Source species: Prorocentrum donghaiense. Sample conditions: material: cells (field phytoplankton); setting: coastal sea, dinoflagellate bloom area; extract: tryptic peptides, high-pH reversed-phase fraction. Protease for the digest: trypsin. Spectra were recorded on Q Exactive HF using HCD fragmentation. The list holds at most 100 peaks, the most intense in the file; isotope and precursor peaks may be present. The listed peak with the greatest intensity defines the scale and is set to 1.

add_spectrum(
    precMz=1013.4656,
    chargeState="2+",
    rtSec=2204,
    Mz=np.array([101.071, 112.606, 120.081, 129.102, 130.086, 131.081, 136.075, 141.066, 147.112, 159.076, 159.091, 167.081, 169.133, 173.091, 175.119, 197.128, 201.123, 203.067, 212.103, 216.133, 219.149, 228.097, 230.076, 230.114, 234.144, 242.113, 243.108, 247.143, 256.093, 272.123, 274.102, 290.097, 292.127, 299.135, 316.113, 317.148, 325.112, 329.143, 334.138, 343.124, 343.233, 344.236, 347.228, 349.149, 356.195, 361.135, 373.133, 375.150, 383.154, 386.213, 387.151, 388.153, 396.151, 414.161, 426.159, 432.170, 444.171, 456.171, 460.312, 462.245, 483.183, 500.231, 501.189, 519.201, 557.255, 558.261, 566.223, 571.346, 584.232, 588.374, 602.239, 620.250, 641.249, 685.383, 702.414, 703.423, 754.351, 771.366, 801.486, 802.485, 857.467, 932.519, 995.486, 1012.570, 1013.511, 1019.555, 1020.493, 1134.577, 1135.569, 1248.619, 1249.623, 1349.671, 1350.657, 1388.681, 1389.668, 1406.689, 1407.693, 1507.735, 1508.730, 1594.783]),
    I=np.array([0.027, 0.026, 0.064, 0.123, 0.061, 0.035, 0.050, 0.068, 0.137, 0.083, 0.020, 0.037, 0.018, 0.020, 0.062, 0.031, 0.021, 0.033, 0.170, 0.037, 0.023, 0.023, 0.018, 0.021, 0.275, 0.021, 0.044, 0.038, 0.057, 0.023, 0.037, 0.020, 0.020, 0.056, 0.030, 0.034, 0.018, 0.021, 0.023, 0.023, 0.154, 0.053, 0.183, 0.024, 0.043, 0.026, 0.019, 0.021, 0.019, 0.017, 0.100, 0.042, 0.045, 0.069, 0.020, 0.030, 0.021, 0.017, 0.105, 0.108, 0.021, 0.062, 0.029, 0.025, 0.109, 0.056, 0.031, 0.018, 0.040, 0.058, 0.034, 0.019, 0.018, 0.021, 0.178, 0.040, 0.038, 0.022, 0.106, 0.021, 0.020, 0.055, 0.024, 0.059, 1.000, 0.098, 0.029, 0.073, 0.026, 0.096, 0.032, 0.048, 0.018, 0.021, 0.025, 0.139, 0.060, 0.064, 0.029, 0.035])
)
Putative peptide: not identified